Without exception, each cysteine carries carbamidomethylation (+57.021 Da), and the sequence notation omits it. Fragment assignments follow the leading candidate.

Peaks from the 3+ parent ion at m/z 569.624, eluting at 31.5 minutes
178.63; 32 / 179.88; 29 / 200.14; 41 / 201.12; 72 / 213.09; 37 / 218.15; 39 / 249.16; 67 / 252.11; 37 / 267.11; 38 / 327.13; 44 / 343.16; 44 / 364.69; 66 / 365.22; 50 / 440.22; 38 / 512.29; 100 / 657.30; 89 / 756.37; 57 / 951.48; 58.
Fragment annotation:
y2 218.15
y3 365.22
y4 512.29
b5 657.30
b6 756.37
y2-H2O 200.14
y2-NH3 201.12
a2 249.16
internal PD 213.09
internal HN 252.11
internal PDN 327.13
internal PDNL 440.22
ID: YIEHNVPDNLFFAK
Confidence in the match: strong
PTMs: none; Molecular formula: C81H115N19O22; Intensity explained: 71%; Bonds covered: 5 of 13; Precursor neutral mass: 1705.850 Da

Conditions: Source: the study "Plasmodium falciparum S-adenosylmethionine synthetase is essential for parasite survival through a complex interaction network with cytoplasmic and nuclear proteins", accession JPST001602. The sample: organism: Plasmodium falciparum; strain: NF54; extract: streptavidin pull-down of biotinylated proteins; method: nanoLC-MS/MS Orbitrap Exploris 480 DDA positive mode. The enzyme used for digestion was trypsin. Which fragmentation method? HCD.